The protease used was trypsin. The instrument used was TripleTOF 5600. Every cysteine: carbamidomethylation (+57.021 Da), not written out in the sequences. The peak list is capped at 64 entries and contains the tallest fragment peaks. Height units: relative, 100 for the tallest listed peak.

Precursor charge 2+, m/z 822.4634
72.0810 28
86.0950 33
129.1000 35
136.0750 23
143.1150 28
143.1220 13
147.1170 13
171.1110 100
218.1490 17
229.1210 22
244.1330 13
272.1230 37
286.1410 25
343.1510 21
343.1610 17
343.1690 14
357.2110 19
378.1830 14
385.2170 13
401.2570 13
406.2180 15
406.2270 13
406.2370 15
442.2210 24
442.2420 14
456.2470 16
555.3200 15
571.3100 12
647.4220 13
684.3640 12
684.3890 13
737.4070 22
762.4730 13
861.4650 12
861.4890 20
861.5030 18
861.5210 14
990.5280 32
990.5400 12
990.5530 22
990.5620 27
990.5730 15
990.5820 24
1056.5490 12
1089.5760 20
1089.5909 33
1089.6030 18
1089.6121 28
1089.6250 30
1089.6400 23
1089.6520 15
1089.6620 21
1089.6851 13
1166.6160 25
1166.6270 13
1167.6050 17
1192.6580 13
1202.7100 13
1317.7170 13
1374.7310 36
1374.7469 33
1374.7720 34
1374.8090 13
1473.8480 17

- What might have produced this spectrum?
  VAVGDIVEVDKISTAK
Assignment confidence: very strong, 99%

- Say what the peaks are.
  72.0810 [V immonium]; 86.0950 [L/I immonium]; 171.1110 [b2]; 218.1490 [y2]; 272.1230 [VGD internal]; 286.1410 [GDI internal]; 343.1610 [AVGD internal]; 357.2110 [DKI internal]; 406.2270 [y4]; 442.2210 [b5]; 555.3200 [b6]; 737.4070 [y14^2+]; 861.5030 [y8]; 990.5530 [y9]; 1089.6121 [y10]; 1202.7100 [y11]; 1317.7170 [y12]; 1374.7469 [y13]

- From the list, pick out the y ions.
  y2, y4, y8, y9, y10, y11, y12, y13 and y14.

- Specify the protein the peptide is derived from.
  Large ribosomal subunit protein bL21 (rplU, A0ABM9GTW9), residues 14 to 29.

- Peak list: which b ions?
  b2, b5 and b6.